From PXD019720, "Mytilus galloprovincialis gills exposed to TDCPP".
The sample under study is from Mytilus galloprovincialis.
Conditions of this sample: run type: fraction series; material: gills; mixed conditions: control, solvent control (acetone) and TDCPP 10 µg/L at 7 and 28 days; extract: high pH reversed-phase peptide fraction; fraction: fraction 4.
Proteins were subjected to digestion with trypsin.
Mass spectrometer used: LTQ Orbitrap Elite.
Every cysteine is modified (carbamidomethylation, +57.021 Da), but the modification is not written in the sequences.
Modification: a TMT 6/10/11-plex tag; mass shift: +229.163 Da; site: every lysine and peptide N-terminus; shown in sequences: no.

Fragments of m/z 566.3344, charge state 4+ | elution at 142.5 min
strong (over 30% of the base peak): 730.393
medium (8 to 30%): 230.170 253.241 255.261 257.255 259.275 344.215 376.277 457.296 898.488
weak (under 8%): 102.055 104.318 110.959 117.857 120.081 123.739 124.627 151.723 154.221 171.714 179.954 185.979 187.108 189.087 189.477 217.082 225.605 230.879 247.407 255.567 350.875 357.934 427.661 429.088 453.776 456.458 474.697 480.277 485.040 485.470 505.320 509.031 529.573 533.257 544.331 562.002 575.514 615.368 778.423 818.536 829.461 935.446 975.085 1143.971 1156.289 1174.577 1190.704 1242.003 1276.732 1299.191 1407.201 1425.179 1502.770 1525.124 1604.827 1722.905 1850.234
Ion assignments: 376.277 is y1 +K | 505.320 is y2 +E | 344.215 is b1 +N | 457.296 is b2 +L | 544.331 is b3 +S | 615.368 is b4 +A | 730.393 is b5 +D | 829.461 is b6 +V | 1174.577 is b9 +SEE | 898.488 is b7-H2O | 102.055 is imm. E | 230.170 is whole tag
Call: NLSADVSEELLKEK, 0.99
Mods: only the fixed ones; Theoretical neutral mass: 2261.3087 Da; Explained intensity: 43%; Bonds covered: 9 of 13; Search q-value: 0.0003; Protein: Heterogeneous nuclear ribonucleoprotein R (MGAL_10B033442, A0A8B6EPK5); Species: Mytilus galloprovincialis; Measured neutral mass: 2261.308 Da